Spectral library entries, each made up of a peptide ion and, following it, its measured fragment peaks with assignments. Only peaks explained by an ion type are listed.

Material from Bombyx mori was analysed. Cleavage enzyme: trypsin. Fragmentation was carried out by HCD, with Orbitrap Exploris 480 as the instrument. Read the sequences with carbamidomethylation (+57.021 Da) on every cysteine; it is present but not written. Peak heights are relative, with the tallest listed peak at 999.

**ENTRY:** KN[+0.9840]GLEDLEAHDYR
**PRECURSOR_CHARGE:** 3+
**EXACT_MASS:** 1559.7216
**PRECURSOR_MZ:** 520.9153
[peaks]
158.092 <66> "y1-NH3"
171.113 <73> "int. GL"
173.056 <32> "int. N[+0.9840]G"
175.119 <241> "y1"
209.102 <55> "int. AH"
215.139 <53> "int. LE-CO"
217.081 <34> "int. ED-CO"
226.118 <90> "b2-H2O"
227.066 <72> "int. ED-H2O"
243.134 <63> "int. LE"
244.131 <107> "b2"
245.076 <102> "int. ED"
253.093 <49> "int. HD"
286.139 <84> "int. N[+0.9840]GL"
295.638 <232> "y4++"
321.155 <46> "y2-NH3"
324.130 <36> "int. AHD"
331.156 <116> "y5++"
338.183 <999> "y2"
358.161 <72> "int. LED"
386.669 <42> "y6-H2O++"
415.180 <97> "int. N[+0.9840]GLE"
452.220 <44> "y7++"
453.213 <245> "y3"
509.731 <31> "y8++"
543.278 <42> "b5"
565.249 <44> "y9-H2O++"
573.240 <34> "y4-NH3"
574.255 <74> "y9++"
590.268 <260> "y4"
630.800 <34> "y10++"
640.294 <37> "b6-H2O"
641.277 <81> "b6-NH3"
643.289 <43> "y5-H2O"
650.305 <36> "y11-H2O++"
658.305 <197> "b6"
661.304 <481> "y5"
716.822 <41> "y12++"
771.382 <71> "b7"
772.346 <71> "y6-H2O"
790.349 <370> "y6"
900.424 <43> "b8"
903.431 <168> "y7"
1018.460 <262> "y8"
1147.511 <152> "y9"
Reliability: very high, 98%